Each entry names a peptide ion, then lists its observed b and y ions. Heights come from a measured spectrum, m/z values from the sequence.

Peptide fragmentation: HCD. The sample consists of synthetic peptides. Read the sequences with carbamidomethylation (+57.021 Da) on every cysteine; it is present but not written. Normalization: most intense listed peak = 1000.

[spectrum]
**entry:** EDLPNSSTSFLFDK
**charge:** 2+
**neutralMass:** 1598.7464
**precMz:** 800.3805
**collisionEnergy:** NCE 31
 m/z (Th)  Relative Annotation
-----------------------------
  147.113       110        y1
  245.077       890        b2
  262.140       250        y2
  358.161        90        b3
  409.208       340        y3
  522.292       200        y4
  621.804      1000    y11 2+
  669.361       150        y5
  678.346       120    y12 2+
  756.393       180        y6
  857.440       220        y7
  944.472       280        y8
 1031.504       460        y9
 1078.469        10       b10
 1145.547       370       y10
 1242.600       830       y11
 1355.684        10       y12

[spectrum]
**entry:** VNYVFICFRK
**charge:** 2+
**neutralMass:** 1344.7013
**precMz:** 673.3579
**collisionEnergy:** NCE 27
 m/z (Th)  Relative Annotation
-----------------------------
  147.113        40        y1
  214.119       600        b2
  303.214        40        y2
  377.182       680        b3
  435.736        60     y6 2+
  450.282        60        y3
  476.250       120        b4
  485.271        70     y7 2+
  566.802       350     y8 2+
  610.313       260        y4
  623.319        50        b5
  623.824       320     y9 2+
  723.397       330        y5
  736.403        10        b6
  870.465      1000        y6
  969.534       420        y7
 1132.597       310        y8
 1199.603        20        b9
 1246.640        40        y9

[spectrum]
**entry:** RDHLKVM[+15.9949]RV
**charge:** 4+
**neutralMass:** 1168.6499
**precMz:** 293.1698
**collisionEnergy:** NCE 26
 m/z (Th)  Relative Annotation
-----------------------------
  205.101       375     b3 2+
  250.485        38     b6 3+
  261.643        75     b4 2+
  272.135      1000        b2
  274.187       288        y2
  324.697       312     y5 2+
  325.690       150     b5 2+
  381.239       250     y6 2+
  409.194       650        b3
  421.223       225        y3
  520.291       462        y4
  522.278       337        b4
  648.386        88        y5
  650.373        62        b5

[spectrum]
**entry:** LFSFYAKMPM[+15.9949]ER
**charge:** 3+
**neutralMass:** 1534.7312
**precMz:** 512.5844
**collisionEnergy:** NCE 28
 m/z (Th)  Relative Annotation
-----------------------------
  175.119        30        y1
  261.160       280        b2
  274.628        20     y4 2+
  348.192        60        b3
  404.196        40     y6 2+
  439.715        70     y7 2+
  451.197        20        y3
  521.246       240     y8 2+
  548.250       230        y4
  594.781       140     y9 2+
  638.297      1000    y10 2+
  679.290       190        y5
  711.831       370    y11 2+
  729.361        10        b6
  807.385       110        y6
  878.422        90        y7
 1041.486        40        y8

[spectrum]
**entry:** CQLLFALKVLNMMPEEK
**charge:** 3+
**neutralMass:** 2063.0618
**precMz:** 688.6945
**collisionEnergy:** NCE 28
 m/z (Th)  Relative Annotation
-----------------------------
  147.113        90        y1
  276.155       190        y2
  289.096      1000        b2
  402.181       670        b3
  487.778        30     b8 2+
  502.251       720        y4
  515.265       170        b4
  537.312       130     b9 2+
  593.854        20    b10 2+
  609.815       160    y10 2+
  633.291       200        y5
  662.333        60        b5
  666.357       140    y11 2+
  701.875       290    y12 2+
  733.370       100        b6
  764.332       160        y6
  775.409       940    y13 2+
  830.443        30    b14 2+
  831.952       770    y14 2+
  846.454       140        b7
  878.375       410        y7
  888.494       930    y15 2+
  952.523        60    y16 2+
  974.549        10        b8
  991.459       340        y8
 1073.618        40        b9
 1090.527       250        y9
 1186.702        20       b10
 1218.622       100       y10
 1331.706        30       y11
 1402.743        10       y12

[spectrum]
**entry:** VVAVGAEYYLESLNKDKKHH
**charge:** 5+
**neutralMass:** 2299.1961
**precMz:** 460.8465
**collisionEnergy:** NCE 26
 m/z (Th)  Relative Annotation
-----------------------------
  156.077       480        y1
  199.144       220        b2
  270.181       210        b3
  275.166       200     y4 2+
  369.250        70        b4
  369.540        60     y9 3+
  396.727        20     y6 2+
  412.555        70    y10 3+
  421.231        50        y3
  426.271       260        b5
  450.249       450    y11 3+
  453.749       100     y7 2+
  497.308       180        b6
  504.604       600    y12 3+
  510.291       100     y8 2+
  549.326        50        y4
  553.807       590     y9 2+
  558.958       400    y13 3+
  601.972        60    y14 3+
  618.328      1000    y10 2+
  625.651        20    y15 3+
  626.351       150        b7
  644.659       130    y16 3+
  664.353        30        y5
  674.870       990    y11 2+
  677.681        10    y17 3+
  756.402       380    y12 2+
  789.414        30        b8
  792.448        20        y6
  837.934       100    y13 2+
  902.455        40    y14 2+
  906.490        20        y7
  966.484        40    y16 2+

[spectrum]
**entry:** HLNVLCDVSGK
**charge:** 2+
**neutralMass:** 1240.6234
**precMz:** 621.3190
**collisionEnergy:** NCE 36
 m/z (Th)  Relative Annotation
-----------------------------
  147.113       190        y1
  204.134       380        y2
  251.150      1000        b2
  289.176        40     b5 2+
  291.166       640        y3
  365.193       180        b3
  390.235       290        y4
  464.262       340        b4
  505.262       170        y5
  577.346       210        b5
  665.292       260        y6
  737.376        50        b6
  778.376       230        y7
  852.403       280        b7
  877.445       110        y8
  951.472        40        b8
  991.488       330        y9
 1038.504        20        b9
 1104.572       140       y10

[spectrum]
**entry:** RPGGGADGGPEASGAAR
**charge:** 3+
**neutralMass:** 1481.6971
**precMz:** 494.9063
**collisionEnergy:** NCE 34
 m/z (Th)  Relative Annotation
-----------------------------
  175.119        80        y1
  246.156        20        y2
  248.635        10     b6 2+
  254.161        40        b2
  306.148        50     b7 2+
  317.193        30        y3
  334.659        80     b8 2+
  363.170        80     b9 2+
  368.204        10        b4
  374.215       270        y4
  379.693       230     y8 2+
  411.696        80    b10 2+
  425.226        60        b5
  461.247       600        y5
  476.218        70    b11 2+
  496.263        80        b6
  511.736        20    b12 2+
  532.284       610        y6
  611.290       190        b7
  661.326       290        y7
  668.311       140        b8
  725.333      1000        b9
  758.379       130        y8
  815.401        20        y9
  872.422        10       y10
  951.428        90       b11

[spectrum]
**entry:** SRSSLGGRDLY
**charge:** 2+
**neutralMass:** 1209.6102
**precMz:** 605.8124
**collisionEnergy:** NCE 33
 m/z (Th)  Relative Annotation
-----------------------------
  182.081       205        y1
  244.140       102        b2
  295.165        45        y2
  331.172        23        b3
  401.220       136     b8 2+
  418.204        34        b4
  458.733      1000     b9 2+
  515.275       205    b10 2+
  531.289       102        b5
  562.296        34    y10 2+
  588.310       148        b6
  623.315        34        y5
  645.331        57        b7
  680.336       273        y6
  793.420       102        y7
  880.452       170        y8
  967.484       432        y9

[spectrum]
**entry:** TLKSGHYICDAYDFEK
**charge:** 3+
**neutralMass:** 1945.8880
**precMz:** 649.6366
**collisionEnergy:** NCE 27
 m/z (Th)  Relative Annotation
-----------------------------
  147.113       170        y1
  215.139       260        b2
  276.155        70        y2
  312.677       100     b6 2+
  343.234        20        b3
  394.208       310     b7 2+
  423.224       210        y3
  430.266        20        b4
  450.751       160     b8 2+
  524.208        70     y8 2+
  530.766        80     b9 2+
  538.251       100        y4
  580.750        30     y9 2+
  588.279       110    b10 2+
  623.798        70    b11 2+
  624.346       280        b6
  662.282        40    y10 2+
  701.314       120        y5
  705.330        30    b12 2+
  730.811        60    y11 2+
  759.322        60    y12 2+
  762.843       190    b13 2+
  772.351       180        y6
  787.410       130        b7
  802.838       390    y13 2+
  836.377        30    b14 2+
  866.885      1000    y14 2+
  887.378       250        y7
  900.494        60        b8
  900.898        30    b15 2+
  923.427        60    y15 2+
 1047.409       560        y8
 1160.493       180        y9
 1175.551        10       b10
 1323.556        70       y10

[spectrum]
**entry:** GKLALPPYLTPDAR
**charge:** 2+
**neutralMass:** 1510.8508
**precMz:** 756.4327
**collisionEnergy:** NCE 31
 m/z (Th)  Relative Annotation
-----------------------------
  186.124        80        b2
  246.156       140        y2
  299.208        50        b3
  370.245       140        b4
  466.745        20     y8 2+
  483.329       270        b5
  515.272       170     y9 2+
  559.283        20        y5
  580.382        20        b6
  663.874        20    y12 2+
  932.484        90        y8
 1029.536      1000        y9
 1142.620        80       y10
 1213.658        70       y11
 1326.742        30       y12

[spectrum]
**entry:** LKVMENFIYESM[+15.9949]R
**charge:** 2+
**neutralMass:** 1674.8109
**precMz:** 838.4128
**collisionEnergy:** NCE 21
 m/z (Th)  Relative Annotation
-----------------------------
  242.186      1000        b2
  341.255       536        b3
  409.186       516        y3
  472.295       124        b4
  538.229       454        y4
  601.338       474        b5
  701.292       907        y5
  781.871       381    y12 2+
  814.376       660        y6
  862.449       278        b7
  961.445       392        y7
  975.533       567        b8
 1075.488       794        y8
 1138.597       103        b9
 1204.530       443        y9
 1267.639       278       b10
 1335.571       722       y10
 1434.639       866       y11

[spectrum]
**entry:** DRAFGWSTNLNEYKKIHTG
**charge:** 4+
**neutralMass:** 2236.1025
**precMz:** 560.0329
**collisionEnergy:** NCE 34
 m/z (Th)  Relative Annotation
-----------------------------
  177.087       120        y2
  272.135        60        b2
  314.146       230        y3
  342.214        10     y6 2+
  343.172       110        b3
  367.174        90     b6 2+
  410.690        20     b7 2+
  423.745        40     y7 2+
  427.230        40        y4
  473.253        20    y12 3+
  488.267        20     y8 2+
  490.241       210        b4
  502.263        10    y13 3+
  545.288       150     y9 2+
  547.262      1000        b5
  555.325       100        y5
  564.290        40    y14 3+
  601.830       190    y10 2+
  632.320        10    y16 3+
  658.852       290    y11 2+
  709.375       250    y12 2+
  733.342       260        b6
  752.891       280    y13 2+
  820.374        60        b7
  846.483        70        y7
  975.526        40        y8
 1089.569        50        y9
 1202.653        20       y10

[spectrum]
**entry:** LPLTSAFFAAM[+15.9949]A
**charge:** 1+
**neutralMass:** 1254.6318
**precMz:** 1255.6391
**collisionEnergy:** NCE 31
 m/z (Th)  Relative Annotation
-----------------------------
  211.144       791        b2
  237.090       736        y2
  308.127       385        y3
  324.228       231        b3
  379.165       286        y4
  425.276       539        b4
  583.345       857        b6
  673.301       341        y6
  730.413      1000        b7
  877.482       517        b8
  948.519       363        b9
 1019.556       396       b10